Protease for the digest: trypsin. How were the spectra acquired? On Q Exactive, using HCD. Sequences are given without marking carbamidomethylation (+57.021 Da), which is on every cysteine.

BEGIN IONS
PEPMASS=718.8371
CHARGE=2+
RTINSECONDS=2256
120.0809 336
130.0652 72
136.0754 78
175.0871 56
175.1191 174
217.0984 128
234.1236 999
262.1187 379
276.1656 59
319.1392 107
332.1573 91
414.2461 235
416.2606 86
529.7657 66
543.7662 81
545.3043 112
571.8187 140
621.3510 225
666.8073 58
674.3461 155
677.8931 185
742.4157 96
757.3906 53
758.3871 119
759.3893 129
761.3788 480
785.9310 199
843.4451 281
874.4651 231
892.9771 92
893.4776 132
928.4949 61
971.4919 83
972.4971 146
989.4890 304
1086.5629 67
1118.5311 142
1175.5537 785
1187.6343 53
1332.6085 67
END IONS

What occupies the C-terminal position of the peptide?
R (arginine).

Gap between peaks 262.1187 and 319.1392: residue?
The separation is 57.0205, consistent with glycine (G) at residue mass 57.0215.

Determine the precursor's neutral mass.
Mass (neutral) 1435.660 Da, computed as (m/z − 1.00728) × 2.

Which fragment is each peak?
y1 (175.1191) | y3 (416.2606) | y4 (545.3043) | y5 (674.3461) | y6 (761.3788) | y7 (874.4651) | y8 (989.4890) | y9 (1118.5311) | y10 (1175.5537) | b2 (262.1187) | b3 (319.1392) | a2 (234.1236) | imm. F (120.0809)

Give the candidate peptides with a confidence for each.
#1 NFGEDLSEEQLR	99%

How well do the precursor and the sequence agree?
The m/z should be 718.8362 in theory, so the error is +1.2 ppm.

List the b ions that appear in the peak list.
b2 and b3.

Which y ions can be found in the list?
y1, y3, y4, y5, y6, y7, y8, y9 and y10.